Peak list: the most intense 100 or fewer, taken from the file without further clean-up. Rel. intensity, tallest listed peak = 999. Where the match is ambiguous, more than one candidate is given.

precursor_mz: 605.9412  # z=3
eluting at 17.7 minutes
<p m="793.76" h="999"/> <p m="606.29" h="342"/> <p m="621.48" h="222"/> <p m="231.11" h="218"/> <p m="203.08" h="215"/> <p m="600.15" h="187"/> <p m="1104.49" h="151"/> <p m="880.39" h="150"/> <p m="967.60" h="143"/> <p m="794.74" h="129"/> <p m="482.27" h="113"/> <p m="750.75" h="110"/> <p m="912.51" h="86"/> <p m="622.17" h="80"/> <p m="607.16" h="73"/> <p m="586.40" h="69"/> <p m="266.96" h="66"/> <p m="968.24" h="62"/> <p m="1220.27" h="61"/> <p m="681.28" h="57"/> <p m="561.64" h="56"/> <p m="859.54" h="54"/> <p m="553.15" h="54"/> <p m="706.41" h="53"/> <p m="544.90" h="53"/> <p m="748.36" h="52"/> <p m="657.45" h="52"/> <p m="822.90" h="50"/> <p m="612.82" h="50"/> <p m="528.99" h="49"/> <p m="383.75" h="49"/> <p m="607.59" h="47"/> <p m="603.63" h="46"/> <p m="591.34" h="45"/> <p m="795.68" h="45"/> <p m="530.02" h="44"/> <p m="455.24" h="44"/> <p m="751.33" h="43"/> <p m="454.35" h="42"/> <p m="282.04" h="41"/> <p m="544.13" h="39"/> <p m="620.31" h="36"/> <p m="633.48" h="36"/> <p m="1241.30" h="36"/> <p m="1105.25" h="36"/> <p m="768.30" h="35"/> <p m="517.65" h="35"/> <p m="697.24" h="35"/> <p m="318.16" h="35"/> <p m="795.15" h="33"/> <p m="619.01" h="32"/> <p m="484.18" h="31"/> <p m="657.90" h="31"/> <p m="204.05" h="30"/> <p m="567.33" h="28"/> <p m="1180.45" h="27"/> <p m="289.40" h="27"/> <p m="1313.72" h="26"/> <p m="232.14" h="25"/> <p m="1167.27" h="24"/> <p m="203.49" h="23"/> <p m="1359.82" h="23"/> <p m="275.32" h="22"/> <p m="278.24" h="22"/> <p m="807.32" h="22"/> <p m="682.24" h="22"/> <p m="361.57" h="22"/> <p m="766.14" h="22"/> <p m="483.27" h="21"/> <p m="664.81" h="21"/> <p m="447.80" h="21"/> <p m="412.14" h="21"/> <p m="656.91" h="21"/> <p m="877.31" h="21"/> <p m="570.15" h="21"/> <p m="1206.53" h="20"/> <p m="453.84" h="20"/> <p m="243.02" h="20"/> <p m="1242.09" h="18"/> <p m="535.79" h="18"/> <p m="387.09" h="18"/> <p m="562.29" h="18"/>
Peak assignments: 203.08 is a2 | 231.11 is b2 | 318.16 is b3 | 484.18 is y9^2 | 600.15 is precursor-H2O^3 | 621.48 is y11^2 | 656.91 is y12^2 | 706.41 is y13^2 | 748.36 is y7-NH3 | 793.76 is y15^2 | 880.39 is y8 | 967.60 is y9 | 1104.49 is y10
Likeliest peptide: TESSVAHHSDTESSVSR
How sure: 99%
Modified residues: none | Formula: C71H114N24O32 | Precursor error: -0.7 ppm | Matched intensity: 44% | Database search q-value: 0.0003 | Neutral mass: 1814.802 Da | Order not fixed by the main ion series: T1-E2, D10-R17

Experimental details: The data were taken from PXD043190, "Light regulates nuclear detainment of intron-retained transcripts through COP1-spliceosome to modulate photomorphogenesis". The sample was taken from Arabidopsis thaliana. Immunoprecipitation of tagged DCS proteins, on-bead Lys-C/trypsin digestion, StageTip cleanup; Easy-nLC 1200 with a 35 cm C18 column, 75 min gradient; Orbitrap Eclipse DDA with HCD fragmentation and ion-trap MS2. Digestion: trypsin. Fragmented by HCD. MS2 resolution: low (0.5 m/z tolerance).